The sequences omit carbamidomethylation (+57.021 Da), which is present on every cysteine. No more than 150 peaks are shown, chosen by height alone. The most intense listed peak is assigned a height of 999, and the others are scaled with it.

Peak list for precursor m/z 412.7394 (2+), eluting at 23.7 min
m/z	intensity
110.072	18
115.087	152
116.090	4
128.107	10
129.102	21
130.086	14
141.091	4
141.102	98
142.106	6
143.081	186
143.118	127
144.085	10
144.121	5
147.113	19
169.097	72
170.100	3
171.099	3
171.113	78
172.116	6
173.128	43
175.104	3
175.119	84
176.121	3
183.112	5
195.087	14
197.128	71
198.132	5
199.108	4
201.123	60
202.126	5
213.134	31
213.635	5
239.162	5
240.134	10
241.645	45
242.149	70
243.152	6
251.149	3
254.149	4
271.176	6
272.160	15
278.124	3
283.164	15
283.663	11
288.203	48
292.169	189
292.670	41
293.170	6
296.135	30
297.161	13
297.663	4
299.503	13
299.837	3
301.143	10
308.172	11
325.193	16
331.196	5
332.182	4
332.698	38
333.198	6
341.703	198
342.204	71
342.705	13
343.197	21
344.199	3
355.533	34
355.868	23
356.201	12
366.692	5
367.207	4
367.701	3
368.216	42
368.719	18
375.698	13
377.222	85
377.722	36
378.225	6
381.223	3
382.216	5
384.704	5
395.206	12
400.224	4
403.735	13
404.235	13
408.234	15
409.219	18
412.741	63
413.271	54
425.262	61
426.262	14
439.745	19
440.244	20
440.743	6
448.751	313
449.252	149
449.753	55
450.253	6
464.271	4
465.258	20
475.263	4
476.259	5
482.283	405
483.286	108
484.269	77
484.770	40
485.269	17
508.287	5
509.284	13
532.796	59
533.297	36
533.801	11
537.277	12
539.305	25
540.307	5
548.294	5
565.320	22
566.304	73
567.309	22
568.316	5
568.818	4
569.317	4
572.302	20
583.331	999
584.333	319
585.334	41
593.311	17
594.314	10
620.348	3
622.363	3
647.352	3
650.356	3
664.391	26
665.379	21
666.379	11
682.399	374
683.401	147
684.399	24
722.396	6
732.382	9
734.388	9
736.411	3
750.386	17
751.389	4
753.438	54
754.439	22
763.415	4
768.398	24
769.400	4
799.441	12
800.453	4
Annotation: 175.12 [y1+] | 288.20 [y2+] | 425.26 [y3+] | 482.28 [y4+] | 241.65 [y4++] | 583.33 [y5+] | 292.17 [y5++] | 682.40 [y6+] | 341.70 [y6++] | 753.44 [y7+] | 377.22 [y7++] | 143.08 [b2+] | 242.15 [b3+] | 343.20 [b4+] | 537.28 [b6+] | 650.36 [b7+] | 271.18 [y2-NH3+] | 408.23 [y3-NH3+] | 464.27 [y4-H2O+] | 465.26 [y4-NH3+] | 565.32 [y5-H2O+] | 566.30 [y5-NH3+] | 283.16 [y5-H2O++] | 664.39 [y6-H2O+] | 665.38 [y6-NH3+] | 332.70 [y6-H2O++] | 736.41 [y7-NH3+] | 368.22 [y7-H2O++] | 115.09 [a2+] | 509.28 [a6+] | 622.36 [a7+] | 403.74 [parent-H2O++] | 412.74 [parent++] | 143.12 [int(AV-CO)] | 171.11 [int(AV)] | 173.13 [int(VT-CO)] | 183.11 [int(VT-H2O)] | 195.09 [int(GH)] | 201.12 [int(VT)] | 251.15 [int(HI)] | 254.15 [int(AVT-H2O)] | 272.16 [int(AVT)] | 278.12 [int(TGH-H2O)] | 296.14 [int(TGH)] | 308.17 [int(GHI)] | 395.21 [int(VTGH)] | 409.22 [int(TGHI)] | 110.07 [imm. H] | 116.09 [a2+ isotope] | 144.09 [b2+ isotope] | 144.12 [int(AV-CO) isotope] | 172.12 [int(AV) isotope] | 176.12 [y1+ isotope] | 202.13 [int(VT) isotope] | 243.15 [b3+ isotope] | 283.66 [y5-H2O++ isotope] | 292.67 [y5++ isotope] | 293.17 [y5++ 2nd isotope] | 333.20 [y6-H2O++ isotope] | 342.20 [y6++ isotope] | 342.71 [y6++ 2nd isotope] | 344.20 [b4+ isotope] | 368.72 [y7-H2O++ isotope] | 377.72 [y7++ isotope] | 378.23 [y7++ 2nd isotope] | 404.24 [parent-H2O++ isotope] | 426.26 [y3+ isotope] | 483.29 [y4+ isotope] | 567.31 [y5-NH3+ isotope] | 568.32 [y5-NH3+ 2nd isotope] | 569.32 [y5-NH3+ 3rd isotope] | 584.33 [y5+ isotope] | 585.33 [y5+ 2nd isotope] | 666.38 [y6-NH3+ isotope] | 683.40 [y6+ isotope] | 684.40 [y6+ 2nd isotope] | 754.44 [y7+ isotope]
Likeliest peptide: AAVTGHIR [almost certain, 99%]
Monoisotopic mass: 823.4664 Da | Mass error: -2.7 ppm | Intensity explained: 75% | Cleavages seen: 7 of 7 | Protein: Coatomer subunit beta (COPB1, P53618) | Location: 921-928 | Organism: Homo sapiens | Neutral mass: 823.464 Da | Residues the ladder does not order: none

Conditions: organism=Homo sapiens. MS2 fragmentation method: HCD.